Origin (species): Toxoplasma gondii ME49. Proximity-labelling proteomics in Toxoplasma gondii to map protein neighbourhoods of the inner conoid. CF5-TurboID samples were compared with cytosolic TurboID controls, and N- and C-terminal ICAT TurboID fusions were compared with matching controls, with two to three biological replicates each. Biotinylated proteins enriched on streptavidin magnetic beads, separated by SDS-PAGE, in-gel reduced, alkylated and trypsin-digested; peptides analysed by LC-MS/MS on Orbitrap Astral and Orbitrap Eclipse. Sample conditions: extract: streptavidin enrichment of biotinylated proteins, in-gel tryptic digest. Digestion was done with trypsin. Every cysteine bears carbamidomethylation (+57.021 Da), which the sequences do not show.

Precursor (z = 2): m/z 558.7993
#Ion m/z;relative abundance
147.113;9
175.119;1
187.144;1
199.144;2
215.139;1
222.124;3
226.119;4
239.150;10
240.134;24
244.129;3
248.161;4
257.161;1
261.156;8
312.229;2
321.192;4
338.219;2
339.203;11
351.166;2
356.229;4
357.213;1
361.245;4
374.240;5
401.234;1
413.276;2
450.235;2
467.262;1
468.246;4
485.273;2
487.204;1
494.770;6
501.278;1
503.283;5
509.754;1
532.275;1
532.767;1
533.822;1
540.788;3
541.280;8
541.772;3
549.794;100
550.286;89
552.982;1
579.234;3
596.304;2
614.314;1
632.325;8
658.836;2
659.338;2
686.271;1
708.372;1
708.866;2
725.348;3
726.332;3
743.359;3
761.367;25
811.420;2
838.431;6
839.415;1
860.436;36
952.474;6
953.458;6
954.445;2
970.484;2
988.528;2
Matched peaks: {"y1": 147.113, "y2": 261.156, "y3": 374.240, "y4": 503.283, "y5": 632.325, "y6": 761.367, "y7": 860.436, "y8": 988.528, "y8(2+)": 494.770, "b2": 257.161, "b3": 356.229, "b4": 485.273, "b5": 614.314, "b6": 743.359, "b8": 970.484, "y2-NH3": 244.129, "y3-NH3": 357.213, "b2-H2O": 239.150, "b2-NH3": 240.134, "b3-H2O": 338.219, "b3-NH3": 339.203, "b4-H2O": 467.262, "b4-NH3": 468.246, "b5-H2O": 596.304, "b6-H2O": 725.348, "b6-NH3": 726.332, "b7-H2O": 838.431, "b7-NH3": 839.415, "b8-H2O": 952.474, "b8-NH3": 953.458, "precursor-H2O(2+)": 549.794, "precursor-NH3(2+)": 550.286, "int VEEE": 487.204}
Putative peptide: QKVEEELNK [99%]
Calculated mass: 1115.5823 Da | Precursor error: +1.6 ppm | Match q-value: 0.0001 | Stretches of unproven order: none